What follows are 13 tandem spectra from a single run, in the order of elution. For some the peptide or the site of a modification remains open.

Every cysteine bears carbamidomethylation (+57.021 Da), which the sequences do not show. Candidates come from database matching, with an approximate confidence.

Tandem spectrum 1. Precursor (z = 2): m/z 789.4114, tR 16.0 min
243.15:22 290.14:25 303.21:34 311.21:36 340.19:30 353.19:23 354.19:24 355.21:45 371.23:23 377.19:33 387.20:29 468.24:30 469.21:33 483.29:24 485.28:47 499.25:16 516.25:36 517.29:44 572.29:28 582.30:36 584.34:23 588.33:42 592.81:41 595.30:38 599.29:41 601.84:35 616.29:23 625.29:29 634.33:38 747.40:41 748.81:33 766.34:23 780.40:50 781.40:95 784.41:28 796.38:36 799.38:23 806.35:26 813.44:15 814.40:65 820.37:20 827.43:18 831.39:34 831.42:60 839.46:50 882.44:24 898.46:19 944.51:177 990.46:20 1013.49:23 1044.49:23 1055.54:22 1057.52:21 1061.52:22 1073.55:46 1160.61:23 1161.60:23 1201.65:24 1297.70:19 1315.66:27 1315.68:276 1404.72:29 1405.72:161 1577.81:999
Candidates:
1. YVNKEIQN[Deamidated]AVN[Deamidated]GVK	0.75
2. YVNKEIQ[Deamidated]NAVN[Deamidated]GVK	0.25
Localization is not certain.
Peaks accounted for, taking the likeliest candidate:
243.15 22 ?
290.14 25 ?
303.21 34 y3
311.21 36 ?
340.19 30 ?
353.19 23 ?
354.19 24 ?
355.21 45 ?
371.23 23 KEI internal
377.19 33 b3
387.20 29 ?
468.24 30 ?
469.21 33 ?
483.29 24 ?
485.28 47 ?
499.25 16 ?
516.25 36 ?
517.29 44 y5
572.29 28 b10-NH3++
582.30 36 ?
584.34 23 ?
588.33 42 y6
592.81 41 y11-NH3++
595.30 38 ?
599.29 41 ?
601.84 35 ?
616.29 23 ?
625.29 29 ?
634.33 38 b5
747.40 41 b6
748.81 33 ?
766.34 23 ?
780.40 50 precursor-H2O++
781.40 95 ?
784.41 28 ?
796.38 36 ?
799.38 23 ?
806.35 26 ?
813.44 15 ?
814.40 65 y8-NH3
820.37 20 ?
827.43 18 ?
831.39 34 ?
831.42 60 y8
839.46 50 ?
882.44 24 ?
898.46 19 ?
944.51 177 y9
990.46 20 ?
1013.49 23 ?
1044.49 23 b9-NH3
1055.54 22 y10-H2O
1057.52 21 ?
1061.52 22 b9
1073.55 46 y10
1160.61 23 b10
1161.60 23 ?
1201.65 24 y11
1297.70 19 y12-H2O
1315.66 27 ?
1315.68 276 y12
1404.72 29 ?
1405.72 161 ?
1577.81 999 precursor

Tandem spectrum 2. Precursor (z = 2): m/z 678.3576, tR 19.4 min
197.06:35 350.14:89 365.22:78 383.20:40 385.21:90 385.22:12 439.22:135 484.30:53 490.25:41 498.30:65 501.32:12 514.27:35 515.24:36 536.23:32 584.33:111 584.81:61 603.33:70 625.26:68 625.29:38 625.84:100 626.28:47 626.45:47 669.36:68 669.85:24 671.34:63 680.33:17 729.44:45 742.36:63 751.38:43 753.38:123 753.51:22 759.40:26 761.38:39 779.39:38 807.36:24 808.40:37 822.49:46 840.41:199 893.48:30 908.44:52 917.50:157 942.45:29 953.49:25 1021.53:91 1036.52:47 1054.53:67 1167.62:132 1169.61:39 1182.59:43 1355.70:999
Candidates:
1. STLTLSKADYEK	0.99
Mass error: +1.9 ppm
Residues whose order the peaks leave open: S1-T2, A8-D9, Y10-K12
Peaks accounted for:
197.06 35 ?
350.14 89 ?
365.22 78 ?
383.20 40 ?
385.21 90 b4-H2O
385.22 12 ?
439.22 135 y3
484.30 53 ?
490.25 41 ?
498.30 65 b5-H2O
501.32 12 ?
514.27 35 ?
515.24 36 ?
536.23 32 y4-H2O
584.33 111 y10++
584.81 61 ?
603.33 70 b6
625.26 68 ?
625.29 38 y5
625.84 100 y11-H2O++
626.28 47 ?
626.45 47 ?
669.36 68 precursor-H2O++
669.85 24 precursor-NH3++
671.34 63 ?
680.33 17 ?
729.44 45 ?
742.36 63 ?
751.38 43 ?
753.38 123 y6
753.51 22 ?
759.40 26 ?
761.38 39 ?
779.39 38 ?
807.36 24 ?
808.40 37 ?
822.49 46 ?
840.41 199 y7
893.48 30 ?
908.44 52 ?
917.50 157 b9
942.45 29 ?
953.49 25 y8
1021.53 91 ?
1036.52 47 y9-H2O
1054.53 67 y9
1167.62 132 y10
1169.61 39 ?
1182.59 43 ?
1355.70 999 precursor

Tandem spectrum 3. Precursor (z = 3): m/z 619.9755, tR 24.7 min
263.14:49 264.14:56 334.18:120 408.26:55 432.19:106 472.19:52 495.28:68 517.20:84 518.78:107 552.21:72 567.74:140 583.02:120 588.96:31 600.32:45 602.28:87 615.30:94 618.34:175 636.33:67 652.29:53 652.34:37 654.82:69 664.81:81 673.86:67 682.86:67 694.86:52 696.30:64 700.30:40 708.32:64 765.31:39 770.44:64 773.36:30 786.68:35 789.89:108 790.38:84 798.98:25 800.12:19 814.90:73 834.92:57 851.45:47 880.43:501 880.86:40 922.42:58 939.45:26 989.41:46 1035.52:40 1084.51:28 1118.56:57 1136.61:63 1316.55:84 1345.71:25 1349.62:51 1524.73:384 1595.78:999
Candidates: no reliable match

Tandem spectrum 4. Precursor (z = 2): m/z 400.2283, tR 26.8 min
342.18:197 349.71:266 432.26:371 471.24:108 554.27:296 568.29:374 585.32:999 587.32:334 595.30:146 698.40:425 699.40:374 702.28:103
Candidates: unidentified

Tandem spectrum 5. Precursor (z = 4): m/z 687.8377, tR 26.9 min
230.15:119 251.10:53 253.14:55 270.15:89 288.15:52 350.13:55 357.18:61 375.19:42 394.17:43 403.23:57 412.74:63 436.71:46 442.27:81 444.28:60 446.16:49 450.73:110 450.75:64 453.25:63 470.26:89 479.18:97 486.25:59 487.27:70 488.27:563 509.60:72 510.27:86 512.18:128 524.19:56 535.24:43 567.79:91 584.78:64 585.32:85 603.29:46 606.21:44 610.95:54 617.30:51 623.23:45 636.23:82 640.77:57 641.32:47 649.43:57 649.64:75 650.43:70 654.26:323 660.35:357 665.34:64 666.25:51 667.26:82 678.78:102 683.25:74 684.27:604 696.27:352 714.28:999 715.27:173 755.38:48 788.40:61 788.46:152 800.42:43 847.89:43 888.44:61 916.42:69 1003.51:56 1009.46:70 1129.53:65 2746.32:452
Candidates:
1. ADYEKHKVYACEVTHQ[Deamidated]GLSSPVTK	0.65
2. ADYEKHKVYACEVTHQGLSSPVTK with an M+1 precursor	0.15
Either deamidation, or the instrument picked a heavier isotope.
Peaks accounted for, taking the likeliest candidate:
230.15 119 y2-H2O
251.10 53 ?
253.14 55 ?
270.15 89 ?
288.15 52 ?
350.13 55 b3
357.18 61 ?
375.19 42 ?
394.17 43 ?
403.23 57 ?
412.74 63 ?
436.71 46 b7++
442.27 81 ?
444.28 60 y4
446.16 49 ?
450.73 110 ?
450.75 64 ?
453.25 63 ?
470.26 89 ?
479.18 97 b4
486.25 59 b8++
487.27 70 ?
488.27 563 ?
509.60 72 ?
510.27 86 ?
512.18 128 ?
524.19 56 ?
535.24 43 ?
567.79 91 b9++
584.78 64 ?
585.32 85 ?
603.29 46 ?
606.21 44 ?
610.95 54 ?
617.30 51 ?
623.23 45 ?
636.23 82 ?
640.77 57 ?
641.32 47 y22++++
649.43 57 ?
649.64 75 ?
650.43 70 ?
654.26 323 ?
660.35 357 ?
665.34 64 ?
666.25 51 ?
667.26 82 ?
678.78 102 ?
683.25 74 ?
684.27 604 ?
696.27 352 ?
714.28 999 ?
715.27 173 ?
755.38 48 ?
788.40 61 ?
788.46 152 y8
800.42 43 ?
847.89 43 b14++
888.44 61 ?
916.42 69 b15++
1003.51 56 ?
1009.46 70 b17++
1129.53 65 ?
2746.32 452 ?

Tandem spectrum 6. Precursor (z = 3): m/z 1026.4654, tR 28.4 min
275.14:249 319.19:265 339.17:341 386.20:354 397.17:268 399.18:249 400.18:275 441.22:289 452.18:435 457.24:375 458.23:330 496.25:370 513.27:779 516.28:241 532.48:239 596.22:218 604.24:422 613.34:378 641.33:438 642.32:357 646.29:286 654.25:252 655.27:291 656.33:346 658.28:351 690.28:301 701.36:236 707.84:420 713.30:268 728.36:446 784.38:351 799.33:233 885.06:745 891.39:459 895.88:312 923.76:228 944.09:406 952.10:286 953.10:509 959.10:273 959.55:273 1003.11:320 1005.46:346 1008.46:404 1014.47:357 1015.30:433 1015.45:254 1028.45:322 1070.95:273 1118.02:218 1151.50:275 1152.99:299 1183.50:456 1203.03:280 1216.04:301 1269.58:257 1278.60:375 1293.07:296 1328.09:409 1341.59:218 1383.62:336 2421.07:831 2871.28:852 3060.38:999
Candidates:
1. VDNALQSGNSQESVTEQDSKDSTYSLSST	0.60
Peaks accounted for:
275.14 249 ?
319.19 265 ?
339.17 341 ?
386.20 354 ?
397.17 268 ?
399.18 249 ?
400.18 275 b4
441.22 289 ?
452.18 435 ?
457.24 375 ?
458.23 330 ?
496.25 370 ?
513.27 779 b5
516.28 241 ?
532.48 239 ?
596.22 218 ?
604.24 422 ?
613.34 378 a6
641.33 438 b6
642.32 357 ?
646.29 286 ?
654.25 252 ?
655.27 291 ?
656.33 346 ?
658.28 351 ?
690.28 301 ?
701.36 236 ?
707.84 420 ?
713.30 268 ?
728.36 446 b7
784.38 351 ?
799.33 233 ?
885.06 745 ?
891.39 459 ?
895.88 312 ?
923.76 228 ?
944.09 406 ?
952.10 286 ?
953.10 509 ?
959.10 273 ?
959.55 273 ?
1003.11 320 ?
1005.46 346 ?
1008.46 404 ?
1014.47 357 ?
1015.30 433 ?
1015.45 254 ?
1028.45 322 ?
1070.95 273 ?
1118.02 218 ?
1151.50 275 b22-H2O++
1152.99 299 ?
1183.50 456 ?
1203.03 280 ?
1216.04 301 ?
1269.58 257 ?
1278.60 375 ?
1293.07 296 ?
1328.09 409 ?
1341.59 218 ?
1383.62 336 b26-H2O++
2421.07 831 b23
2871.28 852 b27
3060.38 999 ?

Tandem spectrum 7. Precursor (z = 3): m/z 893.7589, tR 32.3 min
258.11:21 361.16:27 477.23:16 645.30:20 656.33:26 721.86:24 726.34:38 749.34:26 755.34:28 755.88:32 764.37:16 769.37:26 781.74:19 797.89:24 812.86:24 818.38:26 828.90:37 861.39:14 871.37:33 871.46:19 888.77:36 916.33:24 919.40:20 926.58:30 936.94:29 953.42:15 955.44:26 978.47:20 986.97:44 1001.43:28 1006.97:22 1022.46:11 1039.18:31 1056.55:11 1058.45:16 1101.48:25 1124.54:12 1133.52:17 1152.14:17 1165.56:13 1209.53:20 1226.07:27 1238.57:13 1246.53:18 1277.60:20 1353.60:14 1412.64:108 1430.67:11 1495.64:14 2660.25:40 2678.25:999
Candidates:
1. VQWKVDN[Deamidated]ALQSGNSQESVTEQDSK with an M+1 precursor	0.40
2. VQWKVDNALQ[Deamidated]SGNSQESVTEQDSK with an M+1 precursor	0.15
3. VQ[Deamidated]WKVDN[Deamidated]ALQSGNSQESVTEQDSK	0.15
Peaks accounted for, taking the likeliest candidate:
258.11 21 ?
361.16 27 ?
477.23 16 y4
645.30 20 ?
656.33 26 ?
721.86 24 ?
726.34 38 ?
749.34 26 ?
755.34 28 ?
755.88 32 b14-H2O++
764.37 16 ?
769.37 26 ?
781.74 19 ?
797.89 24 ?
812.86 24 ?
818.38 26 ?
828.90 37 b15++
861.39 14 ?
871.37 33 ?
871.46 19 ?
888.77 36 ?
916.33 24 ?
919.40 20 ?
926.58 30 ?
936.94 29 b17++
953.42 15 y18-NH3++
955.44 26 ?
978.47 20 ?
986.97 44 ?
1001.43 28 ?
1006.97 22 ?
1022.46 11 y9
1039.18 31 ?
1056.55 11 ?
1058.45 16 ?
1101.48 25 ?
1124.54 12 y21-NH3++
1133.52 17 ?
1152.14 17 ?
1165.56 13 b21++
1209.53 20 ?
1226.07 27 y22++
1238.57 13 ?
1246.53 18 ?
1277.60 20 ?
1353.60 14 ?
1412.64 108 ?
1430.67 11 ?
1495.64 14 y14
2660.25 40 ?
2678.25 999 precursor

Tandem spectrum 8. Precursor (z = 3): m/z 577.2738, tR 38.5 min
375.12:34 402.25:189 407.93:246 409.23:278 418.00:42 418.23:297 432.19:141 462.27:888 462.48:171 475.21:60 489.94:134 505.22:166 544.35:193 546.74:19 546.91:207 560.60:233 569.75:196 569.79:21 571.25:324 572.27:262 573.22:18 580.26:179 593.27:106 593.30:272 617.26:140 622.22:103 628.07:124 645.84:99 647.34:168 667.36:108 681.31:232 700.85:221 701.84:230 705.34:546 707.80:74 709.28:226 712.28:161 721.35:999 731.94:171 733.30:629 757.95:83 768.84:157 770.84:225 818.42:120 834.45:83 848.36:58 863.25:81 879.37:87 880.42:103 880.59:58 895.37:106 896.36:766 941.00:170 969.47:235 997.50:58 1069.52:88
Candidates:
1. DDSKN[Deamidated]TAYLQMN[Deamidated]SLK	0.40
Peaks accounted for:
375.12 34 ?
402.25 189 ?
407.93 246 ?
409.23 278 ?
418.00 42 ?
418.23 297 ?
432.19 141 ?
462.27 888 ?
462.48 171 ?
475.21 60 ?
489.94 134 ?
505.22 166 b9++
544.35 193 ?
546.74 19 ?
546.91 207 ?
560.60 233 ?
569.75 196 ?
569.79 21 ?
571.25 324 ?
572.27 262 ?
573.22 18 ?
580.26 179 ?
593.27 106 ?
593.30 272 y5
617.26 140 ?
622.22 103 ?
628.07 124 ?
645.84 99 ?
647.34 168 ?
667.36 108 ?
681.31 232 ?
700.85 221 ?
701.84 230 ?
705.34 546 ?
707.80 74 ?
709.28 226 ?
712.28 161 ?
721.35 999 y6
731.94 171 ?
733.30 629 b7
757.95 83 ?
768.84 157 ?
770.84 225 ?
818.42 120 ?
834.45 83 y7
848.36 58 ?
863.25 81 ?
879.37 87 ?
880.42 103 ?
880.59 58 ?
895.37 106 ?
896.36 766 b8
941.00 170 ?
969.47 235 ?
997.50 58 y8
1069.52 88 ?

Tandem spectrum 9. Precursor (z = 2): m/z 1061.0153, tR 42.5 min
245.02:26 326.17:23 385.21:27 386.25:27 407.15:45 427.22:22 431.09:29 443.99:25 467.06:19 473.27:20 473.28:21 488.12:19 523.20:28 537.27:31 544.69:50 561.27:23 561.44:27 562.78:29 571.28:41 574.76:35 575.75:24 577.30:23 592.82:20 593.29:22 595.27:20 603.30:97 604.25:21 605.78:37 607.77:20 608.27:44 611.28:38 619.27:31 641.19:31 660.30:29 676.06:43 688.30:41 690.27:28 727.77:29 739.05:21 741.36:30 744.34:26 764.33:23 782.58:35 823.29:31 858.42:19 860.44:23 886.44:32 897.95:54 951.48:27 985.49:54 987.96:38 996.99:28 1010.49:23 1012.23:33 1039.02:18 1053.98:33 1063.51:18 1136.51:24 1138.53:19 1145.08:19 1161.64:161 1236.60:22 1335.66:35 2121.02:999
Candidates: unknown

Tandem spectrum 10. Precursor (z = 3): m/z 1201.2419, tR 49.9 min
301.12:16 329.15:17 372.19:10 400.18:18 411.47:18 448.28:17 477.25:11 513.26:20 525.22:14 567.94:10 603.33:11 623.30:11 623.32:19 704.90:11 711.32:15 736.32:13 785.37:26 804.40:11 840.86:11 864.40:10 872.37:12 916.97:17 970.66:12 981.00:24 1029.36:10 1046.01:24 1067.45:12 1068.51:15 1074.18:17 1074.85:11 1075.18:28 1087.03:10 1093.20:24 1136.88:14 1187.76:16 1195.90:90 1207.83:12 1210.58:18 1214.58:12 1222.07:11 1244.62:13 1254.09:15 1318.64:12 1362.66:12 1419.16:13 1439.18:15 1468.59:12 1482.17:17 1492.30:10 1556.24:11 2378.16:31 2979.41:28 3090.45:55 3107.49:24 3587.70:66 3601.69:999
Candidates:
1. VDNALQSGNSQESVT[Dehydrated]EQDSKDSTYSLSSTLTLSK	0.20
2. VDNALQSGNSQESVTE[Dehydrated]QDSKDSTYSLSSTLTLSK	0.10
Localization is not certain.
Peaks accounted for, taking the likeliest candidate:
301.12 16 ?
329.15 17 b3
372.19 10 a4
400.18 18 b4
411.47 18 ?
448.28 17 y4
477.25 11 ?
513.26 20 b5
525.22 14 ?
567.94 10 ?
603.33 11 ?
623.30 11 ?
623.32 19 b6-H2O
704.90 11 ?
711.32 15 ?
736.32 13 ?
785.37 26 b8
804.40 11 ?
840.86 11 ?
864.40 10 ?
872.37 12 ?
916.97 17 y17++
970.66 12 ?
981.00 24 y18++
1029.36 10 ?
1046.01 24 ?
1067.45 12 ?
1068.51 15 ?
1074.18 17 ?
1074.85 11 ?
1075.18 28 ?
1087.03 10 y20++
1093.20 24 ?
1136.88 14 ?
1187.76 16 ?
1195.90 90 ?
1207.83 12 ?
1210.58 18 ?
1214.58 12 ?
1222.07 11 ?
1244.62 13 y23++
1254.09 15 ?
1318.64 12 ?
1362.66 12 ?
1419.16 13 ?
1439.18 15 ?
1468.59 12 ?
1482.17 17 ?
1492.30 10 ?
1556.24 11 ?
2378.16 31 ?
2979.41 28 ?
3090.45 55 ?
3107.49 24 ?
3587.70 66 ?
3601.69 999 ?

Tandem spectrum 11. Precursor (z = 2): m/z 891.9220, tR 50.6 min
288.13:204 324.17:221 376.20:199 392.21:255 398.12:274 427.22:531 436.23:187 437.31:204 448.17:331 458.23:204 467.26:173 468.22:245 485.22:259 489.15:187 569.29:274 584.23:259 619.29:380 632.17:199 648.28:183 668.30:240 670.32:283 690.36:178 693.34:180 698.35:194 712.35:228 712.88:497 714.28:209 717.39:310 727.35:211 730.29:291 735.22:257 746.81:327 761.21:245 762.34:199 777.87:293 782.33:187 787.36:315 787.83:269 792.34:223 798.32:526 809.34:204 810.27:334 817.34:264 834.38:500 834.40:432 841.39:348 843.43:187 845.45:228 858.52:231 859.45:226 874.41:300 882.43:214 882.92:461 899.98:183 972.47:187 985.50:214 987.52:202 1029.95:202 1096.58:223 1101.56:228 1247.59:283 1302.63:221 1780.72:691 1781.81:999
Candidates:
1. TPEVTCVVVDVSHEDP	0.65
Peaks accounted for:
288.13 204 ?
324.17 221 ?
376.20 199 ?
392.21 255 ?
398.12 274 ?
427.22 531 b4
436.23 187 ?
437.31 204 ?
448.17 331 ?
458.23 204 ?
467.26 173 ?
468.22 245 ?
485.22 259 ?
489.15 187 ?
569.29 274 ?
584.23 259 y5
619.29 380 ?
632.17 199 ?
648.28 183 ?
668.30 240 ?
670.32 283 ?
690.36 178 ?
693.34 180 ?
698.35 194 ?
712.35 228 b13++
712.88 497 ?
714.28 209 ?
717.39 310 ?
727.35 211 ?
730.29 291 ?
735.22 257 ?
746.81 327 ?
761.21 245 ?
762.34 199 ?
777.87 293 ?
782.33 187 ?
787.36 315 b7
787.83 269 ?
792.34 223 ?
798.32 526 y7
809.34 204 ?
810.27 334 ?
817.34 264 ?
834.38 500 b15++
834.40 432 ?
841.39 348 y15++
843.43 187 ?
845.45 228 ?
858.52 231 ?
859.45 226 ?
874.41 300 ?
882.43 214 ?
882.92 461 precursor-H2O++
899.98 183 ?
972.47 187 ?
985.50 214 b9
987.52 202 ?
1029.95 202 ?
1096.58 223 ?
1101.56 228 ?
1247.59 283 ?
1302.63 221 ?
1780.72 691 ?
1781.81 999 ?

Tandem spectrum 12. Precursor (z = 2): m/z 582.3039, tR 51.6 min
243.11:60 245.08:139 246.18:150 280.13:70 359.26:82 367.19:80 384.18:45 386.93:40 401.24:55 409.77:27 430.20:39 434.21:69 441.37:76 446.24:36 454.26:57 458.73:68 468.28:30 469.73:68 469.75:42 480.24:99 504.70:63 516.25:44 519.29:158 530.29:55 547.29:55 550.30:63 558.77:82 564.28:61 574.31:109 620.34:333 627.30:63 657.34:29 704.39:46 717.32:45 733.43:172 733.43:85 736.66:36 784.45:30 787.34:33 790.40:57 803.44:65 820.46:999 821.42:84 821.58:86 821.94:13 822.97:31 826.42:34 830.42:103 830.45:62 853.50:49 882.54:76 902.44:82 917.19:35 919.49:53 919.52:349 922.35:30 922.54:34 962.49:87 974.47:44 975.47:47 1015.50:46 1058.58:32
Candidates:
1. N[Deamidated]Q[Deamidated]VSLTCLVK	0.98
Mass error: +2.5 ppm
Residues whose order the peaks leave open: N1-Q2, V9-K10
Peaks accounted for:
243.11 60 ?
245.08 139 b2
246.18 150 y2
280.13 70 ?
359.26 82 y3
367.19 80 ?
384.18 45 ?
386.93 40 ?
401.24 55 VSLT internal
409.77 27 ?
430.20 39 ?
434.21 69 ?
441.37 76 ?
446.24 36 ?
454.26 57 ?
458.73 68 ?
468.28 30 ?
469.73 68 ?
469.75 42 ?
480.24 99 ?
504.70 63 ?
516.25 44 ?
519.29 158 y4
530.29 55 ?
547.29 55 ?
550.30 63 ?
558.77 82 ?
564.28 61 ?
574.31 109 ?
620.34 333 y5
627.30 63 b6-H2O
657.34 29 ?
704.39 46 ?
717.32 45 ?
733.43 172 y6
733.43 85 ?
736.66 36 ?
784.45 30 ?
787.34 33 b7-H2O
790.40 57 ?
803.44 65 y7-NH3
820.46 999 y7
821.42 84 ?
821.58 86 ?
821.94 13 ?
822.97 31 ?
826.42 34 ?
830.42 103 ?
830.45 62 ?
853.50 49 ?
882.54 76 ?
902.44 82 ?
917.19 35 ?
919.49 53 ?
919.52 349 y8
922.35 30 ?
922.54 34 ?
962.49 87 ?
974.47 44 ?
975.47 47 ?
1015.50 46 ?
1058.58 32 ?

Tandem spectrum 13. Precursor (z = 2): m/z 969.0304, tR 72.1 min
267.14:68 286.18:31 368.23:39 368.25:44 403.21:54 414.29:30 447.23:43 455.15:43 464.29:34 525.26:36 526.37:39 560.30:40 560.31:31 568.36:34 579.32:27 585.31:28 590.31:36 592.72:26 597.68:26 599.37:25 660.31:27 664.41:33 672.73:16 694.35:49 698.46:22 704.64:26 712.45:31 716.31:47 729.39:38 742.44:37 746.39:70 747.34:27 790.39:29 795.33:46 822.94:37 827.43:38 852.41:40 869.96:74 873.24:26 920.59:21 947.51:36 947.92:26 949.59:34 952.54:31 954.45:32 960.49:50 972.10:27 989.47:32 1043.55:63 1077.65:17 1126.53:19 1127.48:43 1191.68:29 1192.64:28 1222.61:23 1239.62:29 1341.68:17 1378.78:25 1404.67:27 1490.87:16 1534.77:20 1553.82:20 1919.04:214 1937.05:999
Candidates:
1. VVSVLTVLHQDWLNGKE	0.90
Mass error: +2.3 ppm
Residues whose order the peaks leave open: V4-T6, Q10-D11, N14-E17
Peaks accounted for:
267.14 68 ?
286.18 31 b3
368.23 39 ?
368.25 44 ?
403.21 54 ?
414.29 30 ?
447.23 43 y4
455.15 43 ?
464.29 34 ?
525.26 36 ?
526.37 39 ?
560.30 40 ?
560.31 31 y5
568.36 34 ?
579.32 27 ?
585.31 28 ?
590.31 36 ?
592.72 26 ?
597.68 26 ?
599.37 25 b6
660.31 27 ?
664.41 33 ?
672.73 16 ?
694.35 49 ?
698.46 22 b7
704.64 26 ?
712.45 31 ?
716.31 47 ?
729.39 38 ?
742.44 37 ?
746.39 70 y6
747.34 27 ?
790.39 29 ?
795.33 46 ?
822.94 37 b15-NH3++
827.43 38 ?
852.41 40 ?
869.96 74 y15++
873.24 26 ?
920.59 21 ?
947.51 36 ?
947.92 26 ?
949.59 34 ?
952.54 31 ?
954.45 32 ?
960.49 50 ?
972.10 27 ?
989.47 32 y8
1043.55 63 ?
1077.65 17 ?
1126.53 19 y9
1127.48 43 ?
1191.68 29 b11
1192.64 28 ?
1222.61 23 y10-NH3
1239.62 29 y10
1341.68 17 ?
1378.78 25 ?
1404.67 27 ?
1490.87 16 b13
1534.77 20 ?
1553.82 20 ?
1919.04 214 ?
1937.05 999 ?

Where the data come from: Cleaved with trypsin. The instrument was Q Exactive.